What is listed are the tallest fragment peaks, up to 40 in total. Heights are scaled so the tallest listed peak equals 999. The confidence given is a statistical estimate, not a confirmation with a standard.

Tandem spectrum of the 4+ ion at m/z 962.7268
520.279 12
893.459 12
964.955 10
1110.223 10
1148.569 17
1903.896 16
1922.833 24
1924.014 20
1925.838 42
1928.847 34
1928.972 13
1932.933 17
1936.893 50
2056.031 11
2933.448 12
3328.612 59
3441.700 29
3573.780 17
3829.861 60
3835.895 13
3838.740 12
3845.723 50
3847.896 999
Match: YDKIENGVNTRPQATYTFSLAAGNAHIGNYKYDR
Certainty: tentative
Precursor neutral mass: 3846.878 Da
Assignments:
520.279 → b4
1110.223 → y30^3
2933.448 → b27
3328.612 → y30
3441.700 → y31
3847.896 → prec

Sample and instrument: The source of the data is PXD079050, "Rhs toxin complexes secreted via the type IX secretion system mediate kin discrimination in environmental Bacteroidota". The sample is from Chryseobacterium nematophagum. Sample details: material: culture supernatant (secreted proteins); genotype: wild type; time: overnight culture; extract: TCA precipitation. Proteolysis was carried out with trypsin. Instrument: timsTOF HT.